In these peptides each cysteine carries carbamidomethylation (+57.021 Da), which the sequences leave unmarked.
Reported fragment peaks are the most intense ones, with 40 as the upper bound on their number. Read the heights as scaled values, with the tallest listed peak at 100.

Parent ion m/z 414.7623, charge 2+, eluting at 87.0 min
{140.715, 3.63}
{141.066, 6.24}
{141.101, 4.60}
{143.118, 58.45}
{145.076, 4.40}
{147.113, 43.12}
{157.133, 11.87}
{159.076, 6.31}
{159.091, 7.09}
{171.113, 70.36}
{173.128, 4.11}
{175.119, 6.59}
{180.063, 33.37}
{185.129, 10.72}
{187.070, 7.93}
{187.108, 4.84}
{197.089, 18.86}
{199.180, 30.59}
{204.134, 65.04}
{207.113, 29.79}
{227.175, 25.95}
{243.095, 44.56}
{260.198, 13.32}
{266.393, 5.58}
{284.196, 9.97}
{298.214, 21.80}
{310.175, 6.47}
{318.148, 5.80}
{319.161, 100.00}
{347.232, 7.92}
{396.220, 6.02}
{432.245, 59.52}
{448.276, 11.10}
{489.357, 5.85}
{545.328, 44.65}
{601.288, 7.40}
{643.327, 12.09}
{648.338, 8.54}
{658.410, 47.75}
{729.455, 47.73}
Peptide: (ac)-KLIIGDK
Probability correct: 0.85
Mods: acetylation on the N-terminus
Molecular formula: C38H69N9O11
Mass error: -1.9 ppm
Matched intensity: 53%
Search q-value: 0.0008
Measured neutral mass: 827.510 Da
Annotation:
* 143.118 = a1+
* 147.113 = y1+
* 171.113 = b1+
* 199.180 = int LI-CO
* 227.175 = int LI
* 284.196 = b2+
* 319.161 = y3+
* 432.245 = y4+
* 545.328 = y5+
* 658.410 = y6+

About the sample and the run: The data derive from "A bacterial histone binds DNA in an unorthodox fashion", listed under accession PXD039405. The sample: organism: Bdellovibrio bacteriovorus; material: cells; extract: whole cell extract; method: Q Exactive, HCD, 120 min gradient. Enzymatic digestion was performed using trypsin. These are HCD spectra.